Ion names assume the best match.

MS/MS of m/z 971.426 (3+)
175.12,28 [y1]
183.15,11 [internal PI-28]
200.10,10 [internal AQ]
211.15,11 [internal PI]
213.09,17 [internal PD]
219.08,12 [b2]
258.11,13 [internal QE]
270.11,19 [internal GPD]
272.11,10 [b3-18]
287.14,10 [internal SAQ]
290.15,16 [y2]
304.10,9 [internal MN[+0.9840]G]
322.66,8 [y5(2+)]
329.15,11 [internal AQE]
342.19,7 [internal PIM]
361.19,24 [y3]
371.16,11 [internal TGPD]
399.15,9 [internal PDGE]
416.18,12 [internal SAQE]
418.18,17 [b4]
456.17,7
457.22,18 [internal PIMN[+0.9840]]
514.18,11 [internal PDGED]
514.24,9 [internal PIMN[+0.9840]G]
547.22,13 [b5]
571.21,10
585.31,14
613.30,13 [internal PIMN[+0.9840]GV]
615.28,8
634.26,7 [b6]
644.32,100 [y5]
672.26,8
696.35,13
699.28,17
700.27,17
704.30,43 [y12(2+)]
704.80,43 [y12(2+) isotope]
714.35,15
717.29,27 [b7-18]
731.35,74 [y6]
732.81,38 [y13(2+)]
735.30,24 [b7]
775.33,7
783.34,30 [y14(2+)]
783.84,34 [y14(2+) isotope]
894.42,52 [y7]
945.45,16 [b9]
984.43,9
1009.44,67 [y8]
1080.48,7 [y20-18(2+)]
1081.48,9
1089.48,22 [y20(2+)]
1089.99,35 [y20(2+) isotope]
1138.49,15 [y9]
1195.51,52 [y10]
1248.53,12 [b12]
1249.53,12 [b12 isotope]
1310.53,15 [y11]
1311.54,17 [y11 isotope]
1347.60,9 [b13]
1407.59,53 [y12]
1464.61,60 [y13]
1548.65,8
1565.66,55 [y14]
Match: MSAQESTPIMN[+0.9840]GVTGPDGEDYSPWADR (near certain, 99%)
Formula: C122H182N32O47S2 | Share of listed intensity explained: 90% | Bonds covered: 20 of 26 | Protein: BAR/IMD domain-containing adapter protein 2 (BAIAP2, Q9UQB8) | Location: 290-316 | Neutral mass: 2911.256 Da

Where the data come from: The sample was obtained from Homo sapiens. The digestion used trypsin. Peptides were fragmented with HCD.